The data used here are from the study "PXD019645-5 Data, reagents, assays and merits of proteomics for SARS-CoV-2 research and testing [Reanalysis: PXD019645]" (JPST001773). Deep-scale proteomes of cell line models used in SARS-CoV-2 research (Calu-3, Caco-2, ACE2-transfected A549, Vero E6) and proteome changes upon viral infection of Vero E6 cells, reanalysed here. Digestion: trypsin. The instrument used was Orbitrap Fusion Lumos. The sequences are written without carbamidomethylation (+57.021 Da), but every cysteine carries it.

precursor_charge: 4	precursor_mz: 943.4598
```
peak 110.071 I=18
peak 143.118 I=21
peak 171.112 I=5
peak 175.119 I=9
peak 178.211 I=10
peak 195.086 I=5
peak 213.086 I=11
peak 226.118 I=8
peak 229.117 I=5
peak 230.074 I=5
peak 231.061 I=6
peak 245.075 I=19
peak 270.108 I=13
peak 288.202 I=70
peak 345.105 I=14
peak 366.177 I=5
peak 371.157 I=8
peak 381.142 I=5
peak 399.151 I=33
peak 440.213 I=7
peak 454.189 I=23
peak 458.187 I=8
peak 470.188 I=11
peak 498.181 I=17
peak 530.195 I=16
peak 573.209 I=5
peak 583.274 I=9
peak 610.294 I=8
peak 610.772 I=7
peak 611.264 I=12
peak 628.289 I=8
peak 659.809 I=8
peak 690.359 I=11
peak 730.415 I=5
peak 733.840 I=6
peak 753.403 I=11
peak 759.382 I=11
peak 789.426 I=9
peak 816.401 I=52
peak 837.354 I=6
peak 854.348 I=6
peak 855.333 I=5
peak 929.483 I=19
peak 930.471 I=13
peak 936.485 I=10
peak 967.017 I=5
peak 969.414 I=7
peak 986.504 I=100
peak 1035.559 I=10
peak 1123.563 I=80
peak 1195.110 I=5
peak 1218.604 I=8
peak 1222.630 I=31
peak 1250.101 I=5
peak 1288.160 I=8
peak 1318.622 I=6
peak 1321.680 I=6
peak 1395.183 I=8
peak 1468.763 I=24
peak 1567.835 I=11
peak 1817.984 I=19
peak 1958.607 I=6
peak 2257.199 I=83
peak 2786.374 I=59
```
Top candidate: GIDDNLDEIPDGEMPQVDHLVFVVHGIGPVCDLR
Reliability: 0.99
Modified residues: only the fixed ones | Chemical formula: C164H256N44O54S2 | Precursor mass error: +0.6 ppm | Explained intensity: 78% | Backbone bonds with an ion: 17 of 33 | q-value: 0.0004
Peak assignments: immonium H (110.071) | a2 (143.118) | b2 (171.112) | y1 (175.119) | internal HG (195.086) | internal PD (213.086) | internal PQ (226.118) | internal ID (229.117) | internal DN (230.074) | internal DD (231.061) | internal DE (245.075) | internal PDG (270.108) | y2 (288.202) | internal DDN (345.105) | internal DHL (366.177) | internal PDGE (399.151) | internal PQVD (440.213) | internal IDDN (458.187) | b5-NH3 (498.181) | b6-NH3 (611.264) | b6 (628.289) | internal PQVDHL (690.359) | y6 (759.382) | y7 (816.401) | b8-H2O (854.348) | b8-NH3 (855.333) | y8 (929.483) | y17++ (967.017) | y9 (986.504) | y10 (1123.563) | y11 (1222.630) | y12 (1321.680) | y13 (1468.763) | y14 (1567.835) | y16 (1817.984) | y20 (2257.199) | y25 (2786.374)